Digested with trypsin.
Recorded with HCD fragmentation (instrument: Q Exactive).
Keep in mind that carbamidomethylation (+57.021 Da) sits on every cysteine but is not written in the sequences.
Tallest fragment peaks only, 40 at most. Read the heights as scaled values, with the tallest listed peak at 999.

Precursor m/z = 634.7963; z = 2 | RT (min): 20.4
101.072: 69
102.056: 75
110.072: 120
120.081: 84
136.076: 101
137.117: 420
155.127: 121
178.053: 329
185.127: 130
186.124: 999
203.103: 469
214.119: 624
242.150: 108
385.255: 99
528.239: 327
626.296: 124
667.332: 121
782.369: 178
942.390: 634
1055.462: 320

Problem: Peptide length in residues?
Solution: 10 residues long.

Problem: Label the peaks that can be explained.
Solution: 185.127 = y(1) +R[Label:13C(6)15N(4)], 242.150 = y(2) +G, 667.332 = y(5) +K[Label:13C(6)15N(2)]CE, 782.369 = y(6) +D, 942.390 = y(7) +C, 1055.462 = y(8) +I, 528.239 = y(8)^2, 214.119 = b(2) +NV, 186.124 = a(2), 102.056 = immonium E

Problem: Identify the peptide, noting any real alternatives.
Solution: NVICDK[Label:13C(6)15N(2)]CEGR[Label:13C(6)15N(4)], probability 0.99

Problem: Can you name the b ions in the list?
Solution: b2.